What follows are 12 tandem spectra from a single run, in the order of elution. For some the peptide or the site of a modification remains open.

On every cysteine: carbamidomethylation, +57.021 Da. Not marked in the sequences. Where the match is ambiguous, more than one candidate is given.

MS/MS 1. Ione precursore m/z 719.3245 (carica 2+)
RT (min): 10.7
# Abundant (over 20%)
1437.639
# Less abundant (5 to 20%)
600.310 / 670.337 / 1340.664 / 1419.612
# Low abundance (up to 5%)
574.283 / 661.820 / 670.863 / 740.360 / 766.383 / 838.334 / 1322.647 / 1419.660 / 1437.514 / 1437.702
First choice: ISQRDPS[+79.9663]PESNK, possible
Fragment matches: 1437.639 is precursor; 670.337 is precursor-H3PO4(2+); 600.310 is b5; 838.334 is y7; 766.383 is b7-H3PO4; 574.283 is y5; 740.360 is y7-H3PO4

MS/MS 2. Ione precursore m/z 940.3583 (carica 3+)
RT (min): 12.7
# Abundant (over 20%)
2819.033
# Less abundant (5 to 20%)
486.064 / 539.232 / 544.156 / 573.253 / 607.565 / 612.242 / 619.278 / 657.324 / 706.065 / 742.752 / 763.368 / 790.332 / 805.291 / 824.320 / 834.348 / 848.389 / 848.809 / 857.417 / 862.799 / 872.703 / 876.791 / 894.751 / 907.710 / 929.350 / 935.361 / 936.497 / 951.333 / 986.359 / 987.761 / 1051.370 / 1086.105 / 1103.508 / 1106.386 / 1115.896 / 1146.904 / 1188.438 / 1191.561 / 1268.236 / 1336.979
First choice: KAQEAEAQSEDDDEDT[+79.9663]EEEQGEEK, possible; else KAQEAEAQS[+79.9663]EDDDEDTEEEQGEEK, unlikely
These differ only in where the modification sits.
Fragment matches (best match): 657.324 is b6; 986.359 is b17(2+); 573.253 is y5-NH3; 1336.979 is b23(2+); 1106.386 is b19-H2O(2+); 907.710 is precursor-H3PO4(3+)

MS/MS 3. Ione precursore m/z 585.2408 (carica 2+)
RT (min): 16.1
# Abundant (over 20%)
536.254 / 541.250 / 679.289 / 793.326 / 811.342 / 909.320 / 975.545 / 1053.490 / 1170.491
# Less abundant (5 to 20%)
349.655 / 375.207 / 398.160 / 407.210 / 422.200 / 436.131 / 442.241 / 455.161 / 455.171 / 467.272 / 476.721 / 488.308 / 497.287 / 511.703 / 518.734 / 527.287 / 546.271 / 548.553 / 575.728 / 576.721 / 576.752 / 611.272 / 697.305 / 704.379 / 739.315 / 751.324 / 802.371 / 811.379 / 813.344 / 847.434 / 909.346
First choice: FLNSS[+79.9663]NDHR, likely; else FLNS[+79.9663]SNDHR, unlikely
These differ only in where the modification sits.
Fragment matches (best match): 909.320 is y7; 536.254 is precursor-H3PO4(2+); 811.342 is y7-H3PO4; 541.250 is y4; 697.305 is y6-H3PO4; 576.721 is precursor-NH3(2+); 511.703 is y8(2+); 375.207 is b3; 455.161 is y7(2+)

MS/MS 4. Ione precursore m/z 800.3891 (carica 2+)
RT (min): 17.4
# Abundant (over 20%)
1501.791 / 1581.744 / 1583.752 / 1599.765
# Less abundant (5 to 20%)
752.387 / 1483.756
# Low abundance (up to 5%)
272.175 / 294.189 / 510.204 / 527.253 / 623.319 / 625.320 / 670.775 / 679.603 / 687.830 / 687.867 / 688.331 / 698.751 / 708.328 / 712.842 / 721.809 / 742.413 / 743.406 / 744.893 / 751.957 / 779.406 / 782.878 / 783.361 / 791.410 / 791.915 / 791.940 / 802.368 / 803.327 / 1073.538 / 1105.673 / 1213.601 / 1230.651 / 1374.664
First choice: QPPTAAGRPVDAS[+79.9663]PR, probable
Fragment matches: 1599.765 is precursor; 272.175 is y2; 1073.538 is b11-NH3; 527.253 is y5-H3PO4; 779.406 is b8; 510.204 is y4; 687.830 is y13(2+); 1374.664 is y13; 623.319 is b7

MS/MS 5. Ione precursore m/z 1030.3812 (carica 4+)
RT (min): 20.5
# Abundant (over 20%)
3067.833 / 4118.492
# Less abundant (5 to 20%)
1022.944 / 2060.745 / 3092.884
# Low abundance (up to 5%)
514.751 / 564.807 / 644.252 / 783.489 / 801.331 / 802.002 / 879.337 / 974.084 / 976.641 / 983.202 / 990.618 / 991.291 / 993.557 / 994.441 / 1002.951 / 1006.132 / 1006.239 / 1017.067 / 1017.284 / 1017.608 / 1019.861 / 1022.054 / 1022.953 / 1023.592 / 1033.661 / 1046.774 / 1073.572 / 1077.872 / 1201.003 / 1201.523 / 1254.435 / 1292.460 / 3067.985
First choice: LGGDEDGY[+79.9663]EEEEDENSRQSEDDDS[+79.9663]ETEKPEADDPK, unlikely; else LGGDEDGY[+79.9663]EEEEDENSRQS[+79.9663]EDDDSETEKPEADDPK, unlikely; else LGGDEDGY[+79.9663]EEEEDENS[+79.9663]RQSEDDDSETEKPEADDPK, unlikely; else LGGDEDGYEEEEDENSRQS[+79.9663]EDDDS[+79.9663]ETEKPEADDPK, unlikely
These differ only in where the modification sits.
Fragment matches (best match): 4118.492 is precursor; 1292.460 is b33(3+); 514.751 is y9(2+); 644.252 is b7

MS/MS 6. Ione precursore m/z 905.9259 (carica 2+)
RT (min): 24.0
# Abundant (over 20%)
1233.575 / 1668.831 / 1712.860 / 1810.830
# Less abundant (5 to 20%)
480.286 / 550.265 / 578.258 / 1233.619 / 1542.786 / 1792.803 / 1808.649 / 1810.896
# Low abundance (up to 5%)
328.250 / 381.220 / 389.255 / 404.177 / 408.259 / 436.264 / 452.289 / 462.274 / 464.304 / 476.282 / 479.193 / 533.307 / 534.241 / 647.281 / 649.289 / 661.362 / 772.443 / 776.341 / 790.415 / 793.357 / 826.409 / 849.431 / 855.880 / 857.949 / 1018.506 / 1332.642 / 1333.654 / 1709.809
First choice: TS[+79.9663]PLVSQNNEQGSTLR, probable; else T[+79.9663]SPLVSQNNEQGSTLR, unlikely
These differ only in where the modification sits.
Fragment matches (best match): 1233.575 is y11; 1542.786 is y14; 480.286 is b5-H3PO4; 578.258 is b5; 550.265 is a5; 533.307 is y5; 476.282 is y4; 389.255 is y3; 1709.809 is y15; 1333.654 is y12 13C; 793.357 is b7; 479.193 is b4; 647.281 is b6-H2O; 790.415 is y7; 776.341 is b7-NH3; 1332.642 is y12; 1018.506 is y9; 661.362 is y6; 381.220 is b4-H3PO4

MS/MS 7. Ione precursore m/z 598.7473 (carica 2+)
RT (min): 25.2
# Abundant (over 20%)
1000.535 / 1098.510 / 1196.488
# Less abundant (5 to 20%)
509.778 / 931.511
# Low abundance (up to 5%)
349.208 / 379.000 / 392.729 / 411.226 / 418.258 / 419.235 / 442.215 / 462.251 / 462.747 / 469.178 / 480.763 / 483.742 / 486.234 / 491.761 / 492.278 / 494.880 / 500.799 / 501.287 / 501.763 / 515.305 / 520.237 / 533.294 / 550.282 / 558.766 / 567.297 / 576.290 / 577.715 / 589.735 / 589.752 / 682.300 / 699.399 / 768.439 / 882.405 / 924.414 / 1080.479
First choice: S[+79.9663]FSIS[+79.9663]PSRR, probable
Fragment matches: 1196.488 is precursor; 931.511 is y8-H3PO4; 515.305 is y4; 682.300 is y5; 392.729 is y7-H3PO4(2+); 349.208 is y6-H3PO4(2+); 418.258 is y3; 589.735 is precursor-H2O(2+); 924.414 is b8-H3PO4; 882.405 is y7

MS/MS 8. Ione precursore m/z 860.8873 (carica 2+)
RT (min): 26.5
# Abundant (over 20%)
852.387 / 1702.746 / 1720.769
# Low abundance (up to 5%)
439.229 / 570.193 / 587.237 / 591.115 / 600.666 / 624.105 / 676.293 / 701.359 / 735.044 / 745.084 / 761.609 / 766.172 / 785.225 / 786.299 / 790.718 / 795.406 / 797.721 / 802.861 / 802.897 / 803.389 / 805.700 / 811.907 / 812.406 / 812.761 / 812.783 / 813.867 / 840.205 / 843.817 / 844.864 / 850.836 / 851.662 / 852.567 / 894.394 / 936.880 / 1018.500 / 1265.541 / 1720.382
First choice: QIQSPFPHTNS[+79.9663]EQK, unlikely; else QIQSPFPHT[+79.9663]NSEQK, unlikely
These differ only in where the modification sits.
Fragment matches (best match): 1720.769 is precursor; 852.387 is precursor-NH3(2+); 676.293 is y11(2+); 812.406 is precursor-H3PO4(2+) 13C; 811.907 is precursor-H3PO4(2+); 1018.500 is b9-H2O; 439.229 is b4-H2O; 701.359 is b6; 786.299 is y6

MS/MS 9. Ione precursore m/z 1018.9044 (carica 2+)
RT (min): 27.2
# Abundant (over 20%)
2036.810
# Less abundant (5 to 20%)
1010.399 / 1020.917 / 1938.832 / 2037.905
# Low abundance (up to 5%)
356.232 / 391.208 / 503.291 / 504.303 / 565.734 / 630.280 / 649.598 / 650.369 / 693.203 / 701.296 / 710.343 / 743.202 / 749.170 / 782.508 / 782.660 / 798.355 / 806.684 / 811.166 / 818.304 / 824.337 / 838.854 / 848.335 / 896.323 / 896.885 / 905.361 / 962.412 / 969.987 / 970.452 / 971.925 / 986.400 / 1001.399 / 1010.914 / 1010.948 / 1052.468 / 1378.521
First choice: INSSGESGDES[+79.9663]DEFLQSR, unlikely; else INSSGES[+79.9663]GDESDEFLQSR, unlikely
These differ only in where the modification sits.
Fragment matches (best match): 2036.810 is precursor; 1010.399 is precursor-NH3(2+); 650.369 is y5; 905.361 is y16(2+); 818.304 is y14(2+); 503.291 is y4; 896.323 is y16-H2O(2+)

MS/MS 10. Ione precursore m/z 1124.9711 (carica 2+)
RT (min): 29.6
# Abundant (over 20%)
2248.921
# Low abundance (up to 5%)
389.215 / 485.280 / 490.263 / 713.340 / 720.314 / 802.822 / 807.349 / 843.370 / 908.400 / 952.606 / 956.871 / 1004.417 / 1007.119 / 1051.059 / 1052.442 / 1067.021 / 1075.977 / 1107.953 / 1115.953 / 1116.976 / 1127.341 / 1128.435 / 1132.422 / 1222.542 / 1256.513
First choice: LQELES[+79.9663]CSGLGSTSDDTDVR, possible; else LQELESCS[+79.9663]GLGSTSDDTDVR, possible; else LQELESCSGLGS[+79.9663]TSDDTDVR, unlikely
These differ only in where the modification sits.
Fragment matches (best match): 2248.921 is precursor; 1075.977 is precursor-H3PO4(2+); 807.349 is y7; 490.263 is y4; 1052.442 is y10; 720.314 is y6; 389.215 is y3; 1222.542 is y12; 908.400 is y8; 1115.953 is precursor-H2O(2+)

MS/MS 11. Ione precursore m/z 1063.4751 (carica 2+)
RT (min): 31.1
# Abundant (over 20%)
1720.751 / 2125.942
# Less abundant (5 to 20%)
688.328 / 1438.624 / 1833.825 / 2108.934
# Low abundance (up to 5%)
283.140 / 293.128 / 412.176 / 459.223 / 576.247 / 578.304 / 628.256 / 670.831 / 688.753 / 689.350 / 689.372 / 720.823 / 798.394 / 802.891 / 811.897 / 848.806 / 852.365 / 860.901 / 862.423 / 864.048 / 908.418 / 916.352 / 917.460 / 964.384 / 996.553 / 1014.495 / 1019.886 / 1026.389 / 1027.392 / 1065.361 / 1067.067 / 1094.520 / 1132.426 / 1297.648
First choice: EYIPGQPPLSQSSDSS[+79.9663]PTR, possible; else EYIPGQPPLSQSSDS[+79.9663]SPTR, unlikely; else EYIPGQPPLSQSSDSSPT[+79.9663]R, unlikely; else EYIPGQPPLSQSS[+79.9663]DSSPTR, unlikely
These differ only in where the modification sits.
Fragment matches (best match): 2125.942 is precursor; 1720.751 is y16; 688.328 is b6; 1438.624 is y13; 1833.825 is y17; 670.831 is y13-H3PO4(2+); 1014.495 is precursor-H3PO4(2+); 811.897 is y16-H3PO4(2+); 852.365 is y16-NH3(2+); 1027.392 is y9-NH3; 908.418 is y17-H2O(2+); 1026.389 is y9-H2O; 283.140 is internal PGQ; 916.352 is y8; 1297.648 is b12

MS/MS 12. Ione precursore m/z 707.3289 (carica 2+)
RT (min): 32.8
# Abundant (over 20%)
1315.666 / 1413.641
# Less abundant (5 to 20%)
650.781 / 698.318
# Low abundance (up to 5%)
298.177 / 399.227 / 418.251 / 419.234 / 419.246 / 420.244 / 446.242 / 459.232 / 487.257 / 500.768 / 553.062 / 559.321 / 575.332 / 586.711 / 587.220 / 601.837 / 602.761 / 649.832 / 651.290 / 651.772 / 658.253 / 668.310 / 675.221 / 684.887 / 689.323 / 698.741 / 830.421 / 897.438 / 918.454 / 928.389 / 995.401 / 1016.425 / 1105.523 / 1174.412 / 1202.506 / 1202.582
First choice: LPSTSGS[+79.9663]EGVPFR, probable; else LPSTS[+79.9663]GSEGVPFR, unlikely
These differ only in where the modification sits.
Fragment matches (best match): 1413.641 is precursor; 650.781 is y12(2+); 698.318 is precursor-H2O(2+); 1202.582 is y12-H3PO4; 995.401 is b10; 459.232 is y9-H3PO4(2+); 575.332 is y5; 399.227 is b4; 1105.523 is y11-H3PO4; 419.246 is y3; 928.389 is y8; 830.421 is y8-H3PO4; 897.438 is b10-H3PO4; 298.177 is b3

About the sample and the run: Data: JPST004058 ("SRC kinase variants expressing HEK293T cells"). The sample originates from Homo sapiens. The sample: strain: HEK293T; material: cell lysate; extract: TiO2 phosphopeptide enrichment. Proteolytic enzyme: trypsin.